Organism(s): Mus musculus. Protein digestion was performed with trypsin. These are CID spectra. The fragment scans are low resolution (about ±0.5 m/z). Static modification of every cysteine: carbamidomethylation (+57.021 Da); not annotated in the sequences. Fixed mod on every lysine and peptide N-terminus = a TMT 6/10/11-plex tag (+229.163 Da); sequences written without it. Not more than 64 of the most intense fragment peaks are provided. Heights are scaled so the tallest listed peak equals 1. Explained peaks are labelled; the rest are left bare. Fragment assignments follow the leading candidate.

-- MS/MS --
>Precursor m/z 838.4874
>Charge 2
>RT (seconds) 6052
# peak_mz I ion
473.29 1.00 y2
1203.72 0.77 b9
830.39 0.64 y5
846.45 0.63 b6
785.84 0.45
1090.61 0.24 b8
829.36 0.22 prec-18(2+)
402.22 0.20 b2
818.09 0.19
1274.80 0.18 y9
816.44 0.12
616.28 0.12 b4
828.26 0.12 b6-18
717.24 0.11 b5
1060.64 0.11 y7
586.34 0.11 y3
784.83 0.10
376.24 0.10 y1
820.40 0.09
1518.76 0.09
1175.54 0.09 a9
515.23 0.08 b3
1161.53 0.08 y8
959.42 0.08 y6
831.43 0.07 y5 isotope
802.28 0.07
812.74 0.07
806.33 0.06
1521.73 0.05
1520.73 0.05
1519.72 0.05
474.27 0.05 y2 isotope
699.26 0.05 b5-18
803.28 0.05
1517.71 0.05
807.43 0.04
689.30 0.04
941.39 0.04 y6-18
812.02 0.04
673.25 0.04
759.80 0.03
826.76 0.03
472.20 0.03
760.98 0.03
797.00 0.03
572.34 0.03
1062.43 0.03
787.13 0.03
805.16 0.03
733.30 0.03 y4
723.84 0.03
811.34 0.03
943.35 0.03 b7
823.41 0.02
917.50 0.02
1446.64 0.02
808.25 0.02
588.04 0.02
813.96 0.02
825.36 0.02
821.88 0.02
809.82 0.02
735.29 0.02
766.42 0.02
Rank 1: GDLTTEPFLPK
Estimated probability: 99%
Lower-ranked matches: -
Modifications: only the fixed ones | Molecular formula: C72[13C]8H128N14[15N]2O22 | Precursor error: +0.3 ppm | Intensity explained: 70% | Bond coverage: 9 of 10 | From protein: UDP-galactose translocator (Slc35a2, Q9R0M8) | Protein positions: 375-385 | Organism: Mus musculus | Measured neutral mass: 1674.960 Da